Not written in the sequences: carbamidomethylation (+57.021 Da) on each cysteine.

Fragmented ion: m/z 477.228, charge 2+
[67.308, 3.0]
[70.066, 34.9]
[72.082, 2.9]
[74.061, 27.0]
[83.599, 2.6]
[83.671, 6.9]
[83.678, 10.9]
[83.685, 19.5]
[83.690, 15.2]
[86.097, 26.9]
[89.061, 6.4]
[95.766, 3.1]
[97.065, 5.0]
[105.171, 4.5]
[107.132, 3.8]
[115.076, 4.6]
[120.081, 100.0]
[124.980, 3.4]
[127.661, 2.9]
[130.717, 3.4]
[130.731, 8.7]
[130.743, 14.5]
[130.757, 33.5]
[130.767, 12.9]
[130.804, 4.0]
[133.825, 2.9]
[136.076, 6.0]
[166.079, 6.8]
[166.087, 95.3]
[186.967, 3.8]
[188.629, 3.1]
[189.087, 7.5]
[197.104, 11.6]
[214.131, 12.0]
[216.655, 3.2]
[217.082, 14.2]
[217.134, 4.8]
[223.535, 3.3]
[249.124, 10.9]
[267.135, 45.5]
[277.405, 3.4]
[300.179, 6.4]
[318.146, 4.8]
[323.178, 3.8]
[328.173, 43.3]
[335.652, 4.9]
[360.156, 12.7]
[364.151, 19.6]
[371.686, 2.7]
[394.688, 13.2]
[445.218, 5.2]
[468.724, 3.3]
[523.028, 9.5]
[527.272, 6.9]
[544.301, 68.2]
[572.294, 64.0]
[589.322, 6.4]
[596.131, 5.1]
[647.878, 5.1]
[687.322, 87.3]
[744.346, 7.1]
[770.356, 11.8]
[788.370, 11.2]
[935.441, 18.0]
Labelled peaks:
70.07 Imm-P
74.06 Imm-T
120.08 Imm-F
166.09 y1
189.09 internal DT-CO
197.10 b2-NH3
214.13 b2
217.08 internal DT
249.12 y2-H2O
267.14 y2
300.18 a3
328.17 b3
335.65 b6-NH3++
360.16 internal PFD
364.15 y3-H2O
394.69 b7++
544.30 a5
572.29 b5
687.32 b6
770.36 b7-H2O
788.37 b7
Peptide candidates:
1) GRNPFDTF 0.98
Molecular formula: C43H60N12O13
Taxon: Homo sapiens
Neutral mass: 952.441 Da
Residues the ladder does not order: G1-R2, P4-F5

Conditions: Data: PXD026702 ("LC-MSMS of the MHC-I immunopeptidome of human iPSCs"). Material from Homo sapiens was analysed. Recorded for this sample: strain: Fibro-iPSC; material: cells; treatment: untreated; extract: MHC class I immunoprecipitation (W6/32). No protease was used to prepare these peptides. Analysis was carried out on Q Exactive HF.